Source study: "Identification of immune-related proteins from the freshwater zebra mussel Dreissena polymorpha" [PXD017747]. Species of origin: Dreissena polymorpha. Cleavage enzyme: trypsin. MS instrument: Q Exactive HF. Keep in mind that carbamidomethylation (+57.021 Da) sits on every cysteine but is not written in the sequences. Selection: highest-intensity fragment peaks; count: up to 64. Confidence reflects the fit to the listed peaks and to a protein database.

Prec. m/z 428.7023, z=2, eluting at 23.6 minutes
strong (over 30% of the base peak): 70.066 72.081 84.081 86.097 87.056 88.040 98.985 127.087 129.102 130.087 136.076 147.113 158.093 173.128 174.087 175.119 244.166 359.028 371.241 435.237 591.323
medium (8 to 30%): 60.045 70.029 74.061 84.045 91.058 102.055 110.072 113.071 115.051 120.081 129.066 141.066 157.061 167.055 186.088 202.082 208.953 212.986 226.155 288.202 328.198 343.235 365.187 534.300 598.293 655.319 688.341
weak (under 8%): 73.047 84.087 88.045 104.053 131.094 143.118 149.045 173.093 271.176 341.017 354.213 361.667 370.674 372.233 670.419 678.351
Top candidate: NSGYM[+15.9949]LR
Chance of being right: 0.99
Monoisotopic mass: 855.3909 Da
Backbone bonds with an ion: 5 of 6
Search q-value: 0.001
Neutral mass: 855.390 Da
Order not shown by the fragments: N1-S2
Matched peaks:
136.076  Y immonium
86.097  L/I immonium
87.056  a1
158.093  y1-NH3
591.323  y5-CH4SO
175.119  y1
174.087  a2
435.237  y3
371.241  y3-CH4SO
288.202  y2
60.045  S immonium
202.082  b2
534.300  y4-CH4SO
655.319  y5
598.293  y4
678.351  y6-CH4SO
271.176  y2-NH3
104.053  M immonium